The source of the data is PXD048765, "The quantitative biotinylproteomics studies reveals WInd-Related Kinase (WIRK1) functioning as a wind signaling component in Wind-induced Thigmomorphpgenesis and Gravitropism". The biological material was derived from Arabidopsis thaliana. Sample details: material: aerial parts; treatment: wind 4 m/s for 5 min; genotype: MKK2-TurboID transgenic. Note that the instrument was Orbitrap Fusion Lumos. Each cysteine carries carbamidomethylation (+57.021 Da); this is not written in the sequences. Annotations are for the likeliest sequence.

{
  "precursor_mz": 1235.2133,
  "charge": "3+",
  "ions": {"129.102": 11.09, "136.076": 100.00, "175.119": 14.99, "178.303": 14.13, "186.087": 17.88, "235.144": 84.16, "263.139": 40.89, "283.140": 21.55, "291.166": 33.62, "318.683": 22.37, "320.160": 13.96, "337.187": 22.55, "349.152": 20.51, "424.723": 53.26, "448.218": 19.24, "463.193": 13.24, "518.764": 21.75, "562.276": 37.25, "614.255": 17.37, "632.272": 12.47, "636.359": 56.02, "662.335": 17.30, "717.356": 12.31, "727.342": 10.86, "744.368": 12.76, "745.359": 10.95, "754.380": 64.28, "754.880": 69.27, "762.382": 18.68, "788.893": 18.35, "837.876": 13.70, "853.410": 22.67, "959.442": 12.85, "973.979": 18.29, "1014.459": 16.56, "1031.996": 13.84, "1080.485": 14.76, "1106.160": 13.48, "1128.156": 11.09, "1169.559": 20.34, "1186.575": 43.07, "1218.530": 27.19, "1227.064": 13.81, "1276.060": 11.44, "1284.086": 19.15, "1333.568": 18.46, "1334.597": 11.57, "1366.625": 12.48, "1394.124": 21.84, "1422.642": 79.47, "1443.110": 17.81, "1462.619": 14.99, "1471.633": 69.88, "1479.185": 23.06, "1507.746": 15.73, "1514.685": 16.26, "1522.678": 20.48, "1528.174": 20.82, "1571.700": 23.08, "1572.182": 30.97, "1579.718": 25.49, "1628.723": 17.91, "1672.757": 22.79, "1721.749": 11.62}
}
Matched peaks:
- 175.119: y1
- 636.359: y5
- 318.683: y5^2
- 424.723: y7^2
- 518.764: y9^2
- 662.335: y12^2
- 1507.746: y14
- 754.380: y14^2
- 837.876: y15^2
- 1080.485: y19^2
- 1218.530: y21^2
- 1276.060: y22^2
- 1443.110: y25^2
- 1471.633: y26^2
- 1528.174: y27^2
- 1571.700: y28^2
- 1628.723: y29^2
- 263.139: b2
- 320.160: b3
- 448.218: b4
- 762.382: b7
- 788.893: y15-H3PO4^2
- 853.410: y16-H3PO4^2
- 973.979: y18-H3PO4^2
- 1014.459: y18-NH3^2
- 1169.559: y21-H3PO4^2
- 1227.064: y22-H3PO4^2
- 1284.086: y23-H3PO4^2
- 1394.124: y25-H3PO4^2
- 1422.642: y26-H3PO4^2
- 1462.619: y26-H2O^2
- 1479.185: y27-H3PO4^2
- 1522.678: y28-H3PO4^2
- 1579.718: y29-H3PO4^2
- 632.272: b6-NH3
- 744.368: b7-H2O
- 745.359: b7-NH3
- 235.144: a2
- 186.087: internal-GQ
- 349.152: internal-YGQ
- 463.193: internal-YGQN
- 136.076: imm. Y
- 754.880: y14^2 isotope
- 1572.182: y28^2 isotope
Proposed sequence: VYGQNSLGGYNDFEDQLES(ph)PSSLSSTPDGFTRR
Confidence: 0.98
PTMs: phosphorylation on S19 | Elemental formula: C155H232N43O61P | Calculated monoisotopic mass: 3702.6111 Da | Share of listed intensity explained: 77% | Backbone bonds with an ion: 17 of 32 | Protein match: Polyadenylation and cleavage factor homolog 4 (PCFS4, Q0WPF2) | Protein's organism: Arabidopsis thaliana | Neutral mass: 3702.618 Da